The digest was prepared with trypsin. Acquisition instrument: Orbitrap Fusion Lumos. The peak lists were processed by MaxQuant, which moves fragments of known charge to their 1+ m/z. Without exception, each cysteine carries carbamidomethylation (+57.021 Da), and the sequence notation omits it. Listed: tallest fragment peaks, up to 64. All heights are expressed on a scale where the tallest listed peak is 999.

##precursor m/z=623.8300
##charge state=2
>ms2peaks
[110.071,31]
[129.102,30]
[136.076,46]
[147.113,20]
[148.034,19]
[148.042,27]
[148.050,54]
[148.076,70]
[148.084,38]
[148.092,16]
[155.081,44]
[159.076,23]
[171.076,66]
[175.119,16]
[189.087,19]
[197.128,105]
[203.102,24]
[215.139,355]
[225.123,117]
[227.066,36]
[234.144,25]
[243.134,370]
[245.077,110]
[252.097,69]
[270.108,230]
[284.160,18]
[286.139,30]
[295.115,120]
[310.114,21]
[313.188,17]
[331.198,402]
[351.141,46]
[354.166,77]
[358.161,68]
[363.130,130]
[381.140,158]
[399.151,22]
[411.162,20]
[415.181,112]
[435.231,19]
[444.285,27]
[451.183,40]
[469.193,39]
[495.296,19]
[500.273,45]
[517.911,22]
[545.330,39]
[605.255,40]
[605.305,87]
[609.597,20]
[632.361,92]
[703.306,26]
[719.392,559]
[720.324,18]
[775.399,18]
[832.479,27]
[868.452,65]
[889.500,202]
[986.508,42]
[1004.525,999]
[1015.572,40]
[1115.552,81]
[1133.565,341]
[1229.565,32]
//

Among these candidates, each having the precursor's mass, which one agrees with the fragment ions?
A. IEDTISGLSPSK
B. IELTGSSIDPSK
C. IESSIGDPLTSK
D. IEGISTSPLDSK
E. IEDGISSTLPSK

Answer: E

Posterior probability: 99%
Marked peaks: 1004.525 y10 | 719.392 y7 | 331.198 y3 | 243.134 b2 | 215.139 a2 | 1133.565 y11 | 889.500 y9 | 225.123 b2-H2O | 415.181 b4 | 245.077 int ED | 632.361 y6 | 1115.552 y11-H2O | 358.161 b3 | 171.076 int ST-H2O | 986.508 y10-H2O | 545.330 y5 | 227.066 int ED-H2O | 129.102 y1-H2O | 286.139 int DGI | 444.285 y4 | 832.479 y8 | 234.144 y2 | 147.113 y1 | 189.087 int ST | 313.188 y3-H2O